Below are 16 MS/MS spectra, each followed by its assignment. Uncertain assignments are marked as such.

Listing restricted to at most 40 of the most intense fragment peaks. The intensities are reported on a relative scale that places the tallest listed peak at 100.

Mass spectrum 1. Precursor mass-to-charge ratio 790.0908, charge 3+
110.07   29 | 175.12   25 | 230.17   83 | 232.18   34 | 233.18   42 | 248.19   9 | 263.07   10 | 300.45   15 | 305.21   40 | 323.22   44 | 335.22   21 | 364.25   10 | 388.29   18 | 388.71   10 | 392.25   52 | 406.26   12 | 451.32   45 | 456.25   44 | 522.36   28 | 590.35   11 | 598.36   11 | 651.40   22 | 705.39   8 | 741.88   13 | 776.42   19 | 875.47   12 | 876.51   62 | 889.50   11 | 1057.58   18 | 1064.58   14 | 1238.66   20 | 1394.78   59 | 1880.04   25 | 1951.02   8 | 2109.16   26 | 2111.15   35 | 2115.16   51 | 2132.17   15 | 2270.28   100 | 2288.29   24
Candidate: (tmtpro)-SPTSSK(tmtpro)ES(ph)PQEAK(tmtpro)
Confidence: moderate, 70%
Competing matches: (tmtpro)-SPTS(ph)SK(tmtpro)ESPQEAK(tmtpro) - very low, 15%; (tmtpro)-SPTSS(ph)K(tmtpro)ESPQEAK(tmtpro) - very low, 10%
These differ only in where the modification sits.
Protein: Myopalladin (MYPN, Q86TC9); Species: Homo sapiens
Interpreted peaks for the first candidate: {"whole tag": 305.21, "a1": 364.25, "b1": 392.25, "y1": 451.32, "y2": 522.36, "b3": 590.35, "y3": 651.40, "y5": 876.51, "b8-H3PO4": 1394.78}

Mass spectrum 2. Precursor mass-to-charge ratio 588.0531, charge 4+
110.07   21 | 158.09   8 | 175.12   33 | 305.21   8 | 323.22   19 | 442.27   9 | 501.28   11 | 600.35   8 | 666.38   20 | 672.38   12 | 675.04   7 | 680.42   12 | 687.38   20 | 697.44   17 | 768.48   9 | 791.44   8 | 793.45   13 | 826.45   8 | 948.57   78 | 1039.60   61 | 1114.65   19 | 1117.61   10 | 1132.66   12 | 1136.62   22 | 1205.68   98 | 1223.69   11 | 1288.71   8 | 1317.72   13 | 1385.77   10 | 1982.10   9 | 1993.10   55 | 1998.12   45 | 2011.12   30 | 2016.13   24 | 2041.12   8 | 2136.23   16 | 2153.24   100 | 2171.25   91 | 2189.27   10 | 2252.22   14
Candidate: (tmtpro)-HVRAPT(ph)PS(ph)PVRSVSPAAR
Confidence: very high, 99%
PTMs: a TMTpro tag on the N-terminus, phosphorylation on T6 and phosphorylation on S8; Protein: Titin (TTN, Q8WZ42); Species: Homo sapiens
Interpreted peaks: {"imm(H)": 110.07, "y1-NH3": 158.09, "y1": 175.12, "whole tag": 305.21, "b1": 442.27, "y5": 501.28, "y6": 600.35, "b3-NH3": 680.42, "y7": 687.38, "b3": 697.44, "b4": 768.48, "y8-NH3": 826.45, "b6-H3PO4": 948.57, "y10": 1039.60, "y12-H3PO4": 1205.68}

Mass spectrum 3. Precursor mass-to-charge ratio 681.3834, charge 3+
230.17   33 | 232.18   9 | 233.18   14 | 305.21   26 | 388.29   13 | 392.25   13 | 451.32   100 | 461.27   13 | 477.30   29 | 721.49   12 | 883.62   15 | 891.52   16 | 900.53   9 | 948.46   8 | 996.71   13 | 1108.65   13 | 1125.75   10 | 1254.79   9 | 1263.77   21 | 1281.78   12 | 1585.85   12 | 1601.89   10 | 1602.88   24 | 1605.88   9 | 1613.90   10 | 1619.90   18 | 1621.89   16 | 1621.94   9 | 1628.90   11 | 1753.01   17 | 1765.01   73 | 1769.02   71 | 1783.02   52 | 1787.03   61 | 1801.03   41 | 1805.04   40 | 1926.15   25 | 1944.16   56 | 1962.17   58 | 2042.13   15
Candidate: (tmtpro)-SS(ph)TQEEIK(tmtpro)K(tmtpro)
Confidence: high, 85%
Competing matches: (tmtpro)-SST(ph)QEEIK(tmtpro)K(tmtpro) - very low, 15%
These differ only in where the modification sits.
PTMs: a TMTpro tag on the N-terminus, phosphorylation on S2, a TMTpro tag on K8 and a TMTpro tag on K9; Protein: Cofilin-2 (CFL2, Q9Y281); Species: Homo sapiens
Interpreted peaks for the first candidate: {"whole tag": 305.21, "b1": 392.25, "y1": 451.32, "b2-H3PO4": 461.27, "y2": 883.62, "b6-H3PO4": 948.46, "y3": 996.71, "y4": 1125.75, "y5": 1254.79, "parent": 2042.13}

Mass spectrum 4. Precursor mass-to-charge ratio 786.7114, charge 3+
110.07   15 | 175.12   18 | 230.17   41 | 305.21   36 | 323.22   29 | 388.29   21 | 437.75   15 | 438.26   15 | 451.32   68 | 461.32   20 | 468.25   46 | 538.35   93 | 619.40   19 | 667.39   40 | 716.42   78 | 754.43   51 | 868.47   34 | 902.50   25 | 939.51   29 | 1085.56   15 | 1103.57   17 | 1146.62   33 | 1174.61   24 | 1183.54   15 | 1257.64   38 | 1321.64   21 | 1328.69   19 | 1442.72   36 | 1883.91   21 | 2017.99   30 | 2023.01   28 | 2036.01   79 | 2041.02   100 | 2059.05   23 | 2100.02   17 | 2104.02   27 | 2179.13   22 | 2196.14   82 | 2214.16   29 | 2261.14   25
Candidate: (tmtpro)-RWS(ph)WGGSAM(ox)ANSESK(tmtpro)
Confidence: moderate, 75%
Competing matches: (tmtpro)-RWSWGGS(ph)AM(ox)ANSESK(tmtpro) - very low, 25%
These differ only in where the modification sits.
Protein: MAP7 domain-containing protein 3 (MAP7D3, Q8IWC1); Species: Homo sapiens
Interpreted peaks for the first candidate: {"whole tag": 305.21, "y1": 451.32, "b1": 461.32, "y2": 538.35, "a2": 619.40, "y3": 667.39, "b3-H3PO4": 716.42, "y4": 754.43, "y5": 868.47, "b4-H3PO4": 902.50, "y6": 939.51, "b7-H3PO4": 1103.57, "b8-H3PO4": 1174.61, "b7-H2O": 1183.54, "b9-H3PO4": 1321.64}

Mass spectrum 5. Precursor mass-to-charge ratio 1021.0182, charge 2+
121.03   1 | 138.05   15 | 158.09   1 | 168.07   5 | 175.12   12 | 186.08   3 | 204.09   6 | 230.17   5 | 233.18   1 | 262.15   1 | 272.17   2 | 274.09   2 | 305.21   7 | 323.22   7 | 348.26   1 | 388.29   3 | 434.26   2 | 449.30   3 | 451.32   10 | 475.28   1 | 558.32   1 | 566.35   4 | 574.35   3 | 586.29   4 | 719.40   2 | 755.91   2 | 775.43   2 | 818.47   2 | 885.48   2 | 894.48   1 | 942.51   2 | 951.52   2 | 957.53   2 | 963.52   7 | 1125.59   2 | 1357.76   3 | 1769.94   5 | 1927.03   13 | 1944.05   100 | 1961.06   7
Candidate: (tmtpro)-EREVPISLEVS(ph)QDR
Confidence: high, 90%
PTMs: a TMTpro tag on the N-terminus and phosphorylation on S11; Protein: Synemin (SYNM, O15061); Species: Homo sapiens
Interpreted peaks: {"y1-NH3": 158.09, "y1": 175.12, "whole tag": 305.21, "b1": 434.26, "b7 2+": 558.32, "y5-H3PO4": 586.29, "b3": 719.40, "b4": 818.47, "y10-H3PO4": 1125.59, "b9": 1357.76}

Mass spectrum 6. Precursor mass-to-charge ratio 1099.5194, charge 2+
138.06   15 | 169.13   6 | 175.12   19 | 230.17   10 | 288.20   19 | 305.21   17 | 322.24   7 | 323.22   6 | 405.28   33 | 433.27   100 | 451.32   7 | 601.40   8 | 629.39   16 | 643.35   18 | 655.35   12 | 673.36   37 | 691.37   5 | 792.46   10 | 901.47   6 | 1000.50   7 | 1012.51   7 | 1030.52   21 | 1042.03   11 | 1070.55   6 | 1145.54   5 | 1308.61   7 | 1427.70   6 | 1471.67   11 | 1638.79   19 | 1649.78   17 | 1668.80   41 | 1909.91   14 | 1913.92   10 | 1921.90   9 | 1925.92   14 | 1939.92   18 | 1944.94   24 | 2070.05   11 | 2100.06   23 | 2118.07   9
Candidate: (tmtpro)-QPVYYDELDAASSS(ph)LR
Confidence: low, 45%
Competing matches: (tmtpro)-QPVYYDELDAAS(ph)SSLR - very low, 30%; (tmtpro)-QPVYYDELDAASS(ph)SLR - very low, 20%
These differ only in where the modification sits.
Protein: Pleckstrin homology domain-containing family A member 6 (PLEKHA6, Q9Y2H5); Species: Homo sapiens
Interpreted peaks for the first candidate: {"y1": 175.12, "y2": 288.20, "whole tag": 305.21, "a1": 405.28, "b1": 433.27, "a3": 601.40, "b3": 629.39, "y7-H3PO4": 673.36, "b4": 792.46, "y9-H3PO4": 901.47, "y10-H3PO4": 1030.52, "b6": 1070.55, "y11-H3PO4": 1145.54, "y12-H3PO4": 1308.61, "b9": 1427.70, "y13-H3PO4": 1471.67, "b12-H2O": 1638.79}

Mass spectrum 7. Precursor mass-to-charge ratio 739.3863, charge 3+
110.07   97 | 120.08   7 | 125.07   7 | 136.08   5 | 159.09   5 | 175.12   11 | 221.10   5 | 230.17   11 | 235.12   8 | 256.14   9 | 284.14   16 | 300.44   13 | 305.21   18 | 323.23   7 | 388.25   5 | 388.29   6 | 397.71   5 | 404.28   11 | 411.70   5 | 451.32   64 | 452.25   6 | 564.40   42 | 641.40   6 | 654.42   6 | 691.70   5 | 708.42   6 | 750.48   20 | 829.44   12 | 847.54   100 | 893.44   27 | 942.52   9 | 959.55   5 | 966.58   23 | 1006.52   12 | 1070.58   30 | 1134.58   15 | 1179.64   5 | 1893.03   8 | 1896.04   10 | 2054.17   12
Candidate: (tmtpro)-M(ox)TAS(ph)EALQHPWLK(tmtpro)
Confidence: low, 50%
Competing matches: (tmtpro)-M(ox)T(ph)ASEALQHPWLK(tmtpro) - low, 45%
These differ only in where the modification sits.
Protein: Titin (TTN, Q8WZ42); Species: Homo sapiens
Interpreted peaks for the first candidate: {"imm(H)": 110.07, "imm(W)": 159.09, "internal HP": 235.12, "internal PW-CO": 256.14, "internal PW": 284.14, "whole tag": 305.21, "y1": 451.32, "b1": 452.25, "y2": 564.40, "y3": 750.48, "y4": 847.54, "b6-H3PO4": 893.44, "b7-H3PO4": 1006.52, "b8-H3PO4": 1134.58}

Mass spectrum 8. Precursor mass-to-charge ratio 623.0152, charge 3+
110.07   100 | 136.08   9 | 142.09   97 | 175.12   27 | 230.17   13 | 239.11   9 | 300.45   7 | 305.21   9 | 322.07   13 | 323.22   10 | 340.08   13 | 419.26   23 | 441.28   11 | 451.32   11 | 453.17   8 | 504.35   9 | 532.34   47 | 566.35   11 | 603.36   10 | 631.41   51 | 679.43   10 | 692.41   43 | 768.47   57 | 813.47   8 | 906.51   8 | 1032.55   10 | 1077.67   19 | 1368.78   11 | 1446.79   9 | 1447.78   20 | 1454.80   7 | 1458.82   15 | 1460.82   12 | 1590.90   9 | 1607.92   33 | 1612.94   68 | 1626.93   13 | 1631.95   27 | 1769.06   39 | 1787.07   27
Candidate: (tmtpro)-K(tmtpro)GS(ph)VDQYLLR
Confidence: high, 90%
PTMs: a TMTpro tag on the N-terminus, a TMTpro tag on K1 and phosphorylation on S3; Protein: E3 ubiquitin-protein ligase RNF169 (RNF169, Q8NCN4); Species: Homo sapiens
Interpreted peaks: {"imm(Y)": 136.08, "y1": 175.12, "whole tag": 305.21, "b6-H3PO4 2+": 603.36, "y5": 692.41, "y7": 906.51, "y9-H3PO4": 1032.55, "b5-H3PO4": 1077.67, "b7-H3PO4": 1368.78}

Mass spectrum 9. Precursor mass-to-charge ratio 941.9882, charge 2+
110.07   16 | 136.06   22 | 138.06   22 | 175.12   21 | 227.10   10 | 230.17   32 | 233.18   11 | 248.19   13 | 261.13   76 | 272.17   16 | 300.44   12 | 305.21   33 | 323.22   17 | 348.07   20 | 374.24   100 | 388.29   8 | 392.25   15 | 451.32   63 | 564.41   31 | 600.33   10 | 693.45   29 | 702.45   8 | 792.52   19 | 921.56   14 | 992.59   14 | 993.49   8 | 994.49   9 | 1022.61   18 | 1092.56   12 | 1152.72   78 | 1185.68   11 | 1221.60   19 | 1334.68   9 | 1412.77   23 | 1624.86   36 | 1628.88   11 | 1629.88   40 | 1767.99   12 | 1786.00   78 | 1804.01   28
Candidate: (tmtpro)-S(ph)PEYTEVELK(tmtpro)
Confidence: very high, 99%
PTMs: a TMTpro tag on the N-terminus, phosphorylation on S1 and a TMTpro tag on K10; Protein: RNA-binding protein 20 (RBM20, Q5T481); Species: Homo sapiens
Interpreted peaks: {"whole tag": 305.21, "y1": 451.32, "y2": 564.41, "b3-H3PO4": 600.33, "y3": 693.45, "y4": 792.52, "y5": 921.56, "b6-H3PO4": 993.49, "b6-H3PO4 iso1": 994.49, "y6": 1022.61, "b7-H3PO4": 1092.56, "y7": 1185.68, "b8-H3PO4": 1221.60, "b9-H3PO4": 1334.68}

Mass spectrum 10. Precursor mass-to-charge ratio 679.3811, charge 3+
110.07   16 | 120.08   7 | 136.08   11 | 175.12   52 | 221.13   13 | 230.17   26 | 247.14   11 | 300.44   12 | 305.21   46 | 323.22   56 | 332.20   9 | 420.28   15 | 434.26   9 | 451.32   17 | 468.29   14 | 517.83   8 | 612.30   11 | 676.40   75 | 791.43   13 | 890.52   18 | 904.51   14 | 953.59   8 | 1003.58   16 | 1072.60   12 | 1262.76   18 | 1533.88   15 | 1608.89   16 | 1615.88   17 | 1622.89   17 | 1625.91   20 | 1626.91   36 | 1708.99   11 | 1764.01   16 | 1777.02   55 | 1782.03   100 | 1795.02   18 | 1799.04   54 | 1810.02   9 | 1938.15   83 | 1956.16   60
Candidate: (tmtpro)-EK(tmtpro)S(ph)VIDTSTIVR
Confidence: very high, 99%
PTMs: a TMTpro tag on the N-terminus, a TMTpro tag on K2 and phosphorylation on S3; Protein: Striatin (STRN, O43815); Species: Homo sapiens
Interpreted peaks: {"y1": 175.12, "whole tag": 305.21, "b1": 434.26, "b3-H3PO4 2+": 468.29, "b4-H3PO4 2+": 517.83, "y6": 676.40, "y7": 791.43, "y8": 904.51, "y9": 1003.58, "y10-H3PO4": 1072.60, "b6-H3PO4": 1262.76}

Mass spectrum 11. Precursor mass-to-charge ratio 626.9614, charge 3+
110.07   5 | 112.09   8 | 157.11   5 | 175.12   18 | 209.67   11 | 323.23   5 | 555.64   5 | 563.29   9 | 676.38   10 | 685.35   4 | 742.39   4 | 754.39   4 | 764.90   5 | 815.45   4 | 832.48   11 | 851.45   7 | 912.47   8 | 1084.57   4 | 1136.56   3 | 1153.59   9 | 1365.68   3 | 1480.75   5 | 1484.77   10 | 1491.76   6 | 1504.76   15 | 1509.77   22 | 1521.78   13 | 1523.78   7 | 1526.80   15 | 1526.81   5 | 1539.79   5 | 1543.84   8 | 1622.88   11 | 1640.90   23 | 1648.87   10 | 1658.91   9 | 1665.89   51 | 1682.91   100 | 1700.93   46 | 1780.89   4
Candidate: (tmtpro)-S(ph)RS(ph)HDRLPYQR
Confidence: high, 90%
PTMs: a TMTpro tag on the N-terminus, phosphorylation on S1 and phosphorylation on S3; Protein: Dual specificity protein kinase CLK3 (CLK3, P49761); Species: Homo sapiens
Interpreted peaks: {"imm(H)": 110.07, "imm(R-NH3)": 112.09, "y1-H2O": 157.11, "y1": 175.12, "y4": 563.29, "y5": 676.38, "y6-NH3": 815.45, "y6": 832.48, "y8": 1084.57, "y9-H3PO4": 1153.59}

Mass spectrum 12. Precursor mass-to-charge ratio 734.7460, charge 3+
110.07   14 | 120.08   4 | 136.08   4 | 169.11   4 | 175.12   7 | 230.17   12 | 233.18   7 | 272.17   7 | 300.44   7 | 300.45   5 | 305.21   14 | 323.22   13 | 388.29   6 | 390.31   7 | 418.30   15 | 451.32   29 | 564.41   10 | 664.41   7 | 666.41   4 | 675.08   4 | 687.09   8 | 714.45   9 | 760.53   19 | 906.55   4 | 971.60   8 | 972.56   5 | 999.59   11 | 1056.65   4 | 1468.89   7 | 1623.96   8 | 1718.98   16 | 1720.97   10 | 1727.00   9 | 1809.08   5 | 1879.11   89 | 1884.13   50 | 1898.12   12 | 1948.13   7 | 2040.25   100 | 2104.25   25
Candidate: (tmtpro)-IGGVT(ph)ERM(ox)PTPVIK(tmtpro)
Confidence: low, 55%
Competing matches: (tmtpro)-IGGVTERM(ox)PT(ph)PVIK(tmtpro) - very low, 35%
These differ only in where the modification sits.
Protein: Fumarate hydratase, mitochondrial (FH, P07954); Species: Homo sapiens
Interpreted peaks for the first candidate: {"whole tag": 305.21, "a1": 390.31, "b1": 418.30, "y1": 451.32, "y2": 564.41, "b5-H3PO4": 714.45, "y4": 760.53, "b7-H3PO4": 999.59}

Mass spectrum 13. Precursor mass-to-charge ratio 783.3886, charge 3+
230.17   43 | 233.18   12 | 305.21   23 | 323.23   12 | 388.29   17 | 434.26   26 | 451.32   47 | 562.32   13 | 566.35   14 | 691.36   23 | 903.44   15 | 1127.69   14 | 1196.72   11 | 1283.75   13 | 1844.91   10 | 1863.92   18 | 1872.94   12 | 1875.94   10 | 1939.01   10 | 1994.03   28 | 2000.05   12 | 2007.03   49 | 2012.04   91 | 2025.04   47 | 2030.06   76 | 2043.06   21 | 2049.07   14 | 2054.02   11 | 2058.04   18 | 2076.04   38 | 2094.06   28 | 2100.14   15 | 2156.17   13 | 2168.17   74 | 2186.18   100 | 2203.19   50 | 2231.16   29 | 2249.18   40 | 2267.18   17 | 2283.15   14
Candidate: (tmtpro)-EGAEM(ox)ESS(ph)K(tmtpro)EDK(tmtpro)
Confidence: moderate, 80%
Competing matches: (tmtpro)-EGAEM(ox)ES(ph)SK(tmtpro)EDK(tmtpro) - very low, 10%
These differ only in where the modification sits.
Protein: Nucleotide exchange factor SIL1 (SIL1, Q9H173); Species: Homo sapiens
Interpreted peaks for the first candidate: {"whole tag": 305.21, "b1": 434.26, "y1": 451.32, "b3": 562.32, "y2": 566.35, "b4": 691.36, "b6-CH4SO": 903.44, "y4": 1127.69, "y5-H3PO4": 1196.72, "y6-H3PO4": 1283.75}

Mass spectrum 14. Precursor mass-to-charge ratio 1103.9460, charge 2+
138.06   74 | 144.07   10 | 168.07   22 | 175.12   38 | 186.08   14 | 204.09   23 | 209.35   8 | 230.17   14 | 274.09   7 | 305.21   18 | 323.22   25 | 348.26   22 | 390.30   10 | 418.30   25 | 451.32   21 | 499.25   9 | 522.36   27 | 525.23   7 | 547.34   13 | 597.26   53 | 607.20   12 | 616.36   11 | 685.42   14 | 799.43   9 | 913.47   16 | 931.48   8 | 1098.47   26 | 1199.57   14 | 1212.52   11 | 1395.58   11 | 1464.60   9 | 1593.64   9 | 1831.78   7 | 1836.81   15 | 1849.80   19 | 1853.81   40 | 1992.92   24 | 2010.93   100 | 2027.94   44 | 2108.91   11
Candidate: (tmtpro)-LES(ph)GGS(ph)NPTTSDSYGDR
Confidence: high, 85%
Competing matches: something unlisted - very low, 15%
PTMs: a TMTpro tag on the N-terminus, phosphorylation on S3 and phosphorylation on S6; Protein: Protein phosphatase 1 regulatory subunit 12B (PPP1R12B, O60237); Species: Homo sapiens
Interpreted peaks: {"y1": 175.12, "whole tag": 305.21, "a1": 390.30, "b1": 418.30, "b2": 547.34, "y5": 597.26, "b3-H3PO4": 616.36, "y10": 1098.47, "y11": 1212.52, "y14-H3PO4": 1395.58}

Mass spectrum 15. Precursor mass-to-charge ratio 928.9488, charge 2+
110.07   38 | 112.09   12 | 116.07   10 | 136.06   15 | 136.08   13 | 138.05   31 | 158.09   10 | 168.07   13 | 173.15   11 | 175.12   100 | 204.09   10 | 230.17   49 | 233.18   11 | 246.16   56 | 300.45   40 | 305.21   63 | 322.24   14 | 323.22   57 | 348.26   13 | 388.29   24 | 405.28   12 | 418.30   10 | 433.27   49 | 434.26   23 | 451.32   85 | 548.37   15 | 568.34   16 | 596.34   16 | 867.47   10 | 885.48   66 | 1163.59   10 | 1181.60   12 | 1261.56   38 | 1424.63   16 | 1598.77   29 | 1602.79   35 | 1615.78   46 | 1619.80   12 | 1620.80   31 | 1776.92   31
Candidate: (tmtpro)-QYPYNNLY(ph)LER
Confidence: low, 45%
Competing matches: (tmtpro)-QYPY(ph)NNLYLER - low, 45%
These differ only in where the modification sits.
Protein: NADH dehydrogenase [ubiquinone] 1 beta subcomplex subunit 8, mitochondrial (NDUFB8, O95169); Species: Homo sapiens
Interpreted peaks for the first candidate: {"imm(R-NH3)": 112.09, "imm(Y)": 136.08, "y1-NH3": 158.09, "y1": 175.12, "whole tag": 305.21, "a1": 405.28, "b1": 433.27, "a2": 568.34, "b2": 596.34, "y9": 1261.56, "y10": 1424.63}

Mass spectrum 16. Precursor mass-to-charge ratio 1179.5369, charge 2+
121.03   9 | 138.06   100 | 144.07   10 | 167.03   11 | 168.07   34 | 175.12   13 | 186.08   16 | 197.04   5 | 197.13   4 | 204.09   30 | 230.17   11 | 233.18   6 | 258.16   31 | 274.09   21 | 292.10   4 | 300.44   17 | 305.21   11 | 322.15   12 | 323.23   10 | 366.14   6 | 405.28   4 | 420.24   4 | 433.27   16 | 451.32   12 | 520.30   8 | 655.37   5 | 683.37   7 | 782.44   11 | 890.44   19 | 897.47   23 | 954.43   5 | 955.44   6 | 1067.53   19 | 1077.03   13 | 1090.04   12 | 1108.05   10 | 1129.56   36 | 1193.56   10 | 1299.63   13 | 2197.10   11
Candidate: (tmtpro)-QSYVDTS(ph)PAAPVSYADM(ox)R
Confidence: moderate, 75%
Competing matches: (tmtpro)-QSYVDT(ph)SPAAPVSYADM(ox)R - very low, 20%
These differ only in where the modification sits.
Protein: Insulin receptor substrate 1 (IRS1, P35568); Species: Homo sapiens
Interpreted peaks for the first candidate: {"y1": 175.12, "y2-CH4SO": 258.16, "whole tag": 305.21, "y2": 322.15, "a1": 405.28, "b1": 433.27, "b2": 520.30, "a3": 655.37, "b3": 683.37, "b4": 782.44, "y8-CH4SO": 890.44, "b5": 897.47, "y8": 954.43, "b7-H3PO4": 1067.53, "y11-CH4SO": 1129.56, "y11": 1193.56}

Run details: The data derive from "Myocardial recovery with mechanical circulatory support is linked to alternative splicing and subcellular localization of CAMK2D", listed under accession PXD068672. Biological source: Homo sapiens. The study looks for molecular signatures of myocardial recovery after left ventricular assist device (LVAD) support in heart failure. Paired pre- and post-LVAD left ventricular samples from responders and non-responders, plus non-failing control hearts, were profiled by TMTpro quantitative proteomics and phosphoproteomics. Digestion protease: trypsin. Instrument of acquisition: Q Exactive HF-X. Charge deconvolution was applied to those fragments whose charge was readable.